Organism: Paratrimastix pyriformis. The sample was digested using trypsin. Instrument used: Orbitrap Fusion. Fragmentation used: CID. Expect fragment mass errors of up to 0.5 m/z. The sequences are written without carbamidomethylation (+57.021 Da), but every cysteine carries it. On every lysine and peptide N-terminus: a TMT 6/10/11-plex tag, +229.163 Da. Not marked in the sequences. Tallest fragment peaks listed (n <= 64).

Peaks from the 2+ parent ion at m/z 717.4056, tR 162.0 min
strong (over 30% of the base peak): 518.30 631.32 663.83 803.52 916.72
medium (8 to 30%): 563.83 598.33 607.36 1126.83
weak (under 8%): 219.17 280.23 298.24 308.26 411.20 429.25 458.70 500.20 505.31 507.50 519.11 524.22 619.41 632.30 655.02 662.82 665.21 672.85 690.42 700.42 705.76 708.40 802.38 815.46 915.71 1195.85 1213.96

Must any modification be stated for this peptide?
No, nothing to report.

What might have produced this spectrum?
FGANAILPISMA
Probability: 0.99

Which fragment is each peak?
  308.26 y3+
  518.30 y5+
  631.32 y6+
  803.52 b6+
  916.72 b7+
  1126.83 b9+
  1213.96 b10+
  1195.85 b10-H2O+
  708.40 precursor-H2O++
  519.11 y5+ 13C
  632.30 y6+ 13C